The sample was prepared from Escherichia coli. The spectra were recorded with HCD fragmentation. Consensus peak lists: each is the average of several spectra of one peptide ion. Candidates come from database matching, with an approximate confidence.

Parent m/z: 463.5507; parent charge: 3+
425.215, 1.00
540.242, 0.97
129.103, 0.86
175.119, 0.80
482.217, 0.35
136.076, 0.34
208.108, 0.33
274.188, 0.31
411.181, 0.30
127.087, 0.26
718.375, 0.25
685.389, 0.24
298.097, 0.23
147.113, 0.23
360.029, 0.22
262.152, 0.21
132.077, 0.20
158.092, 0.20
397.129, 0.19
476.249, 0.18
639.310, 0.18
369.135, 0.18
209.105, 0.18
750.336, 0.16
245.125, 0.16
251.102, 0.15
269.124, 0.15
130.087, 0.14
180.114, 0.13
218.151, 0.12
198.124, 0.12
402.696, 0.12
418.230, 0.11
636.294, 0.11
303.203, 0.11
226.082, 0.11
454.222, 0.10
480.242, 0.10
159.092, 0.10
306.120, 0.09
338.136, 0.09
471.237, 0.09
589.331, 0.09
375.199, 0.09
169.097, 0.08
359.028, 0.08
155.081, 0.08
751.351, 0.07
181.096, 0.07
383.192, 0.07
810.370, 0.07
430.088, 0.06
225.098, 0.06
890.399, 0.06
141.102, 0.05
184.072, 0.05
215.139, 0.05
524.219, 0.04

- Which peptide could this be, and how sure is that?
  {"LC(cam)HAPGNVDYSR": "99%"}

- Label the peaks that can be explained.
  y(1): 175.119
y(2): 262.152
y(3): 425.215
y(4): 540.242
y(5): 639.310
y(7): 810.370
y(8)(2+): 454.222
b(3): 411.181
b(4): 482.217
b(6): 636.294
b(7): 750.336
y(1)-17: 158.092
y(2)-17: 245.125
y(8)-17: 890.399
internal PG-28: 127.087
internal AP-28: 141.102
internal PG: 155.081
internal AP: 169.097
internal HA: 209.105
internal YS: 251.102
internal PGN: 269.124
internal C(cam)H: 298.097
internal C(cam)HA: 369.135
imm. Y: 136.076
b(7) 13C: 751.351

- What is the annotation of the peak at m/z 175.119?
  Ion: y(1). m/z: 175.119. Corresponds to the last residue (R), charge 1+.

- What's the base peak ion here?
  m/z 425.215 represents y(3), namely the last 3 residues (YSR), charge 1+.

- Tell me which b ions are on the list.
  b3, b4, b6 and b7.